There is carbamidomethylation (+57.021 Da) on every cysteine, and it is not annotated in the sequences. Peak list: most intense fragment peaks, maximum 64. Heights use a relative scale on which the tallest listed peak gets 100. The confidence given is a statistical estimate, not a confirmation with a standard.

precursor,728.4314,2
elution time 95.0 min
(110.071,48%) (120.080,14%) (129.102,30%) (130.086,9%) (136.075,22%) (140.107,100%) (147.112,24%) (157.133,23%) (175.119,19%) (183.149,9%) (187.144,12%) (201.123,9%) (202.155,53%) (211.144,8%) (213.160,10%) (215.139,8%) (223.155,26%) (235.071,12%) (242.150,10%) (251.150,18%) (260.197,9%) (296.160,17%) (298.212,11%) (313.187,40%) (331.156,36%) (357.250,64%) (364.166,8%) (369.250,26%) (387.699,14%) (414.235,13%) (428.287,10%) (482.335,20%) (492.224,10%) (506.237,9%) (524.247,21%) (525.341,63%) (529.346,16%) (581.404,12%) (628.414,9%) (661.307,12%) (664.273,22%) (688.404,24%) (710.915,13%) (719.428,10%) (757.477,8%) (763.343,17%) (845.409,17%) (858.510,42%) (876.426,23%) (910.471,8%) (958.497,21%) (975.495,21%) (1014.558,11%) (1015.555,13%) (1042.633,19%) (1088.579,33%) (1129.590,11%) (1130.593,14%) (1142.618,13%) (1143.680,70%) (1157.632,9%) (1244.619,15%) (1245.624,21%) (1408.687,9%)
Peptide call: K[Propionyl]QTK[Propionyl]GLYPAPLK
Assignment confidence: good, 90%
Mods: propionylation on K1 and propionylation on K4
Calculated mass: 1454.8497 Da
Error: -1.0 ppm
Backbone bonds with an ion: 9 of 11
From protein: Trifunctional enzyme subunit alpha, mitochondrial (HADHA, P40939)
Protein positions: 292-303
Stretches of unproven order: K1-Q2, G5-L6
Peak annotations: 129.102 y1-H2O, 130.086 y1-NH3, 136.075 immonium Y, 147.112 y1, 157.133 a1, 260.197 y2, 296.160 b2-NH3, 313.187 b2, 357.250 y3, 414.235 b3, 428.287 y4, 525.341 y5, 688.404 y6, 719.428 p-H2O++, 858.510 y8, 1042.633 y9, 1143.680 y10

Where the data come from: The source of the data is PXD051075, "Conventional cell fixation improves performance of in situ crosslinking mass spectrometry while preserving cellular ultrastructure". The study covers Escherichia coli and Homo sapiens. The sample: strain: A549; material: cells; treatment: 4% formaldehyde fixation; dose: 1 mM labeling reagent; time: 30 min labeling; medium: Ham's F-12K with 10% FBS. Proteins were digested with trypsin. Instrument: Orbitrap Eclipse, HCD.